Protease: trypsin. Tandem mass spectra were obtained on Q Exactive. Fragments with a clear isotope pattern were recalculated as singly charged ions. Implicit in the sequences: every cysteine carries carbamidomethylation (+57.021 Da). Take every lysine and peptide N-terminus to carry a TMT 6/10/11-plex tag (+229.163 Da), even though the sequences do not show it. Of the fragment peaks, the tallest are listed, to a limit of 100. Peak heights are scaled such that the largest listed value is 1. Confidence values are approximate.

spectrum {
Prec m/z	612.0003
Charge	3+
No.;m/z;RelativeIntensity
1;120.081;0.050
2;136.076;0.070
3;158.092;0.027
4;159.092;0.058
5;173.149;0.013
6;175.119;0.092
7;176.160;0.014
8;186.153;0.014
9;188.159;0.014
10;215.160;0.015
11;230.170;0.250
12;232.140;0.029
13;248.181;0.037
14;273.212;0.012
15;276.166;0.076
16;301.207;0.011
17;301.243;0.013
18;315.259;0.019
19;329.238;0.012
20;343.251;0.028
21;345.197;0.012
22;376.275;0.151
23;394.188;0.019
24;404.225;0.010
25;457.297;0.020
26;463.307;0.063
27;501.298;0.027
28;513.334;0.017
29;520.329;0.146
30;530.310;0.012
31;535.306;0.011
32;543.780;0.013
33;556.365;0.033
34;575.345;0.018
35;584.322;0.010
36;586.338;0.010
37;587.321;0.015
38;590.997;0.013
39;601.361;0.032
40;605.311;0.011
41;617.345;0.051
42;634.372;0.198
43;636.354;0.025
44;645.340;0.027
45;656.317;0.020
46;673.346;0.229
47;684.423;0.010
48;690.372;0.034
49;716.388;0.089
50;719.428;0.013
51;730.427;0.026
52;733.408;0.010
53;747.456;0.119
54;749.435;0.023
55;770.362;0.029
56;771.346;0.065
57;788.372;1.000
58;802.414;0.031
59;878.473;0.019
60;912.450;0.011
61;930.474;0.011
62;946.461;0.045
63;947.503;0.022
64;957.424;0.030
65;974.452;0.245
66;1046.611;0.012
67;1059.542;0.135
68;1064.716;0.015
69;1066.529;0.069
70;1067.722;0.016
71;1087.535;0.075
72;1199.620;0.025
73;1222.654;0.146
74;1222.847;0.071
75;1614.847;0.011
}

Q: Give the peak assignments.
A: W immonium (159.092); whole tag (230.170); y1 (376.275); y2 (463.307); b2 (501.298); y3 (520.329); y4-NH3 (617.345); y4 (634.372); b4-NH3 (656.317); b4 (673.346); y5-NH3 (730.427); y5 (747.456); b5-H2O (770.362); b5-NH3 (771.346); b5 (788.372); a6 (946.461); b6-NH3 (957.424); b6 (974.452); y7 (1046.611); a7 (1059.542); b7 (1087.535)

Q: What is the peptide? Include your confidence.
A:
1) RDGDDWILNGSK [near certain]

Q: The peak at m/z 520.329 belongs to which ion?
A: Ion y3 is the peak at m/z 520.329: the last 3 residues (GSK), charge 1+.